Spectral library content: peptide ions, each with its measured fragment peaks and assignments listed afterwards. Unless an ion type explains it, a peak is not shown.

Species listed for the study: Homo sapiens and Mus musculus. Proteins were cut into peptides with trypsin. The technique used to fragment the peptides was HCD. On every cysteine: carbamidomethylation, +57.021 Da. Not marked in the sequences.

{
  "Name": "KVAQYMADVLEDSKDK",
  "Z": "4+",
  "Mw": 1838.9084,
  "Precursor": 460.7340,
  "mass_to_charge": [129.102, 130.086, 136.076, 147.113, 187.108, 286.139, 410.241, 417.712, 427.267, 467.248, 477.267, 524.757, 560.280, 573.303, 590.330, 703.324, 721.338, 834.419, 933.495],
  "relInt": [67, 30, 100, 60, 35, 24, 11, 15, 20, 11, 15, 14, 16, 17, 47, 12, 60, 63, 12],
  "ion": ["y1-H2O", "y1-NH3", "immonium Y", "y1", "y3-NH3²⁺", "int. ADV", "b4-NH3", "y7²⁺", "b4", "y8²⁺", "y4", "y9²⁺", "y10²⁺", "b5-NH3", "b5", "y6-H2O", "y6", "y7", "y8"]
}
Confidence in the match: 0.99